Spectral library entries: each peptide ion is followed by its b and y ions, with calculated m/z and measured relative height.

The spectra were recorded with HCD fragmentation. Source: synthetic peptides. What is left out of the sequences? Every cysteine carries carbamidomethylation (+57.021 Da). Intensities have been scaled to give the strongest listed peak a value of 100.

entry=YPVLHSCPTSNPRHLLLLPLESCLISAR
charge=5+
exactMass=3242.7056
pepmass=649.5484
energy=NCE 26
(175.119 11)[y(1)] (223.640 3)[y(4) 2+] (246.156 9)[y(2)] (261.123 5)[b(2)] (280.182 3)[y(5) 2+]
(333.188 67)[y(3)] (360.192 10)[b(3)] (360.197 10)[y(6) 2+] (403.713 12)[y(7) 2+] (429.202 2)[b(7) 2+]
(446.272 100)[y(4)] (468.234 3)[y(8) 2+] (473.276 4)[b(4)] (549.600 6)[b(14) 3+] (559.356 65)[y(5)]
(573.303 47)[y(10) 2+] (587.295 28)[b(15) 3+] (610.335 19)[b(5)] (624.989 68)[b(16) 3+] (629.845 2)[y(11) 2+]
(662.684 88)[b(17) 3+] (697.367 3)[b(6)] (700.379 54)[b(18) 3+] (719.387 28)[y(6)] (732.730 11)[b(19) 3+]
(770.424 10)[b(20) 3+] (806.419 45)[y(7)] (813.439 20)[b(21) 3+] (823.896 10)[b(14) 2+] (842.449 7)[b(22) 3+]
(880.438 11)[b(15) 2+] (935.461 24)[y(8)] (936.981 15)[b(16) 2+] (993.523 28)[b(17) 2+] (1048.546 5)[y(9)]
(1050.065 35)[b(18) 2+] (1145.598 9)[y(10)]
//

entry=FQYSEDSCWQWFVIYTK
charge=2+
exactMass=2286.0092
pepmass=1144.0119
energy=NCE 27
(147.113 12)[y(1)] (248.160 12)[y(2)] (276.134 100)[b(2)] (411.224 86)[y(3)] (439.198 15)[b(3)]
(524.308 70)[y(4)] (623.376 41)[y(5)] (770.445 31)[y(6)] (956.524 50)[y(7)] (1006.448 12)[y(15) 2+]
(1084.583 17)[y(8)] (1270.662 37)[y(9)] (1430.693 14)[y(10)] (1517.725 14)[y(11)] (1632.752 14)[y(12)]
(1848.826 28)[y(14)]
//

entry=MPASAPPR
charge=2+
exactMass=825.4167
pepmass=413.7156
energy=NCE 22
(175.119 1)[y(1)] (220.634 1)[y(4) 2+] (229.101 8)[b(2)] (264.150 1)[y(5) 2+] (272.172 1)[y(2)]
(299.669 2)[y(6) 2+] (300.138 10)[b(3)] (348.195 100)[y(7) 2+] (369.224 15)[y(3)] (387.170 3)[b(4)]
(440.262 8)[y(4)] (458.207 5)[b(5)] (527.294 20)[y(5)] (598.331 30)[y(6)] (695.383 28)[y(7)]
//

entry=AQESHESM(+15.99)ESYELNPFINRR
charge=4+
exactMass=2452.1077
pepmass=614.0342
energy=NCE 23
(200.103 29)[b(2)] (329.146 3)[b(3)] (341.643 1)[b(6) 2+] (385.159 1)[b(7) 2+] (401.738 1)[y(6) 2+]
(441.239 2)[y(10) 3+] (458.677 8)[b(8) 2+] (458.759 3)[y(7) 2+] (470.249 1)[y(11) 3+] (515.301 17)[y(8) 2+]
(523.198 16)[b(9) 2+] (562.275 4)[y(13) 3+] (566.714 14)[b(10) 2+] (579.823 32)[y(9) 2+] (591.286 2)[y(14) 3+]
(648.246 1)[b(11) 2+] (661.354 60)[y(10) 2+] (679.986 7)[y(16) 3+] (682.279 2)[b(6)] (704.870 38)[y(11) 2+]
(708.997 22)[y(17) 3+] (712.767 2)[b(12) 2+] (752.011 100)[y(18) 3+] (769.392 24)[y(12) 2+] (794.698 7)[y(19) 3+]
(842.909 4)[y(13) 2+] (886.425 3)[y(14) 2+] (916.346 4)[b(8)] (950.947 3)[y(15) 2+] (1045.389 2)[b(9)]
(1132.421 2)[b(10)]
//

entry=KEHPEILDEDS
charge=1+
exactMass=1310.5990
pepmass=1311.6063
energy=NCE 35
(106.050 1)[y(1)] (221.077 2)[y(2)] (258.145 13)[b(2)] (350.119 3)[y(3)] (395.204 100)[b(3)]
(465.146 4)[y(4)] (492.257 4)[b(4)] (578.230 9)[y(5)] (621.299 40)[b(5)] (691.314 8)[y(6)]
(734.383 61)[b(6)] (820.357 2)[y(7)] (847.467 36)[b(7)] (917.410 83)[y(8)] (962.494 39)[b(8)]
(1054.469 28)[y(9)] (1091.537 16)[b(9)] (1183.511 4)[y(10)] (1206.564 29)[b(10)]
//

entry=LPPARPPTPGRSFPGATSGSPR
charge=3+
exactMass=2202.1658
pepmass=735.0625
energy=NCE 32
(175.119 26)[y(1)] (211.144 22)[b(2)] (272.172 9)[y(2)] (415.212 9)[y(9) 2+] (535.335 17)[b(5)]
(829.416 18)[y(9)] (834.926 100)[y(17) 2+] (966.508 20)[b(20) 2+] (976.485 15)[y(10)] (997.022 14)[y(20) 2+]
(1015.034 10)[b(21) 2+] (1063.517 11)[y(11)]
//

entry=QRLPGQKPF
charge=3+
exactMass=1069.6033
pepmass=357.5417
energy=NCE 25
(143.087 4)[b(2) 2+] (166.086 12)[y(1)] (199.629 7)[b(3) 2+] (263.139 100)[y(2)] (276.666 5)[b(5) 2+]
(285.167 33)[b(2)] (337.187 37)[y(6) 2+] (391.234 24)[y(3)] (393.729 2)[y(7) 2+] (398.251 65)[b(3)]
(453.269 10)[b(8) 2+] (471.780 13)[y(8) 2+] (519.293 16)[y(4)] (552.325 13)[b(5)] (576.314 42)[y(5)]
(673.367 17)[y(6)] (680.384 14)[b(6)]
//

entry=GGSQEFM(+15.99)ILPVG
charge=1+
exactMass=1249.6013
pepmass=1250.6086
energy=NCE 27
(202.082 1)[b(3)] (272.160 11)[y(3)] (330.141 2)[b(4)] (385.245 6)[y(4)] (459.183 8)[b(5)]
(606.252 11)[b(6)] (645.364 3)[y(6)] (753.287 33)[b(7)] (792.432 2)[y(7)] (866.371 89)[b(8)]
(979.455 100)[b(9)] (1076.508 5)[b(10)] (1175.577 16)[b(11)]
//

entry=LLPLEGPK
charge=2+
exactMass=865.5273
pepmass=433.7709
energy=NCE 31
(147.113 11)[y(1)] (227.175 16)[b(2)] (244.166 4)[y(2)] (301.187 13)[y(3)] (320.687 68)[y(6) 2+]
(377.229 2)[y(7) 2+] (430.230 13)[y(4)] (543.314 10)[y(5)] (640.366 100)[y(6)] (753.451 2)[y(7)]
//

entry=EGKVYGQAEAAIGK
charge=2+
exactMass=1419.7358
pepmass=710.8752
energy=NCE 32
(147.113 10)[y(1)] (204.134 57)[y(2)] (315.166 24)[b(3)] (317.218 28)[y(3)] (388.255 20)[y(4)]
(414.235 60)[b(4)] (459.293 23)[y(5)] (481.733 6)[b(9) 2+] (517.251 5)[b(10) 2+] (577.298 16)[b(5)]
(588.335 14)[y(6)] (617.843 10)[y(12) 2+] (659.372 21)[y(7)] (762.378 6)[b(7)] (787.431 9)[y(8)]
(833.415 6)[b(8)] (844.452 62)[y(9)] (962.458 5)[b(9)] (1007.516 100)[y(10)] (1033.495 2)[b(10)]
(1104.532 12)[b(11)] (1106.584 37)[y(11)] (1217.616 7)[b(12)] (1274.638 1)[b(13)]
//

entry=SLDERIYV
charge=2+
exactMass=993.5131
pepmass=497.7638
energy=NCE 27
(118.086 8)[y(1)] (201.123 19)[b(2)] (281.150 8)[y(2)] (301.151 1)[b(5) 2+] (316.150 3)[b(3)]
(357.693 1)[b(6) 2+] (439.224 1)[b(7) 2+] (454.248 2)[y(7) 2+] (550.335 3)[y(4)] (601.294 6)[b(5)]
(679.377 15)[y(5)] (714.378 20)[b(6)] (794.404 100)[y(6)] (877.441 14)[b(7)] (907.488 2)[y(7)]
//

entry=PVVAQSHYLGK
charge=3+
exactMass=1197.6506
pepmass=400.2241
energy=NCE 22
(147.113 4)[y(1)] (159.113 1)[y(3) 2+] (197.128 23)[b(2)] (204.134 6)[y(2)] (296.197 4)[b(3)]
(309.174 3)[y(5) 2+] (317.218 3)[y(3)] (352.690 2)[y(6) 2+] (360.195 6)[b(7) 2+] (367.234 1)[b(4)]
(416.719 6)[y(7) 2+] (441.727 6)[b(8) 2+] (452.238 25)[y(8) 2+] (480.282 10)[y(4)] (498.269 2)[b(9) 2+]
(501.772 100)[y(9) 2+] (526.780 6)[b(10) 2+] (551.306 30)[y(10) 2+] (582.325 1)[b(6)] (617.341 4)[y(5)]
(704.373 8)[y(6)] (719.383 1)[b(7)] (832.431 5)[y(7)] (882.447 1)[b(8)] (903.468 8)[y(8)]
//

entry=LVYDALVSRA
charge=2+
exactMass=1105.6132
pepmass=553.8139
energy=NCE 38
(213.160 51)[b(2)] (246.156 4)[y(2)] (273.174 1)[y(5) 2+] (333.188 22)[y(3)] (376.223 1)[b(3)]
(432.257 40)[y(4)] (491.250 2)[b(4)] (545.341 41)[y(5)] (562.287 4)[b(5)] (616.378 90)[y(6)]
(731.405 51)[y(7)] (894.468 100)[y(8)] (993.536 9)[y(9)]
//

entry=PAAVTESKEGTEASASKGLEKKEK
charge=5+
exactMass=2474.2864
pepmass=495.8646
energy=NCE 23
(147.113 7)[y(1)] (169.097 18)[b(2)] (202.629 1)[y(3) 2+] (240.134 13)[b(3)] (266.676 14)[y(4) 2+]
(339.203 22)[b(4)] (349.545 3)[y(9) 3+] (373.224 7)[y(10) 3+] (392.714 2)[b(8) 2+] (402.235 39)[y(11) 3+]
(404.250 3)[y(3)] (425.914 48)[y(12) 3+] (440.250 10)[b(5)] (457.235 4)[b(9) 2+] (480.298 5)[y(8) 2+]
(485.746 4)[b(10) 2+] (502.611 1)[y(14) 3+] (521.618 6)[y(15) 3+] (523.814 35)[y(9) 2+] (532.345 3)[y(4)]
(536.269 13)[b(11) 2+] (559.332 48)[y(10) 2+] (564.632 5)[y(16) 3+] (569.293 18)[b(6)] (600.791 52)[b(12) 2+]
(602.848 100)[y(11) 2+] (607.330 5)[y(17) 3+] (636.341 21)[y(18) 3+] (638.367 40)[y(12) 2+] (648.657 4)[b(20) 3+]
(656.325 5)[b(7)] (679.355 8)[y(19) 3+] (679.825 3)[b(14) 2+] (702.888 5)[y(13) 2+] (713.038 24)[y(20) 3+]
(715.344 2)[b(15) 2+] (746.060 5)[y(21) 3+] (769.739 1)[y(22) 3+] (784.420 1)[b(8)] (831.493 3)[y(7)]
//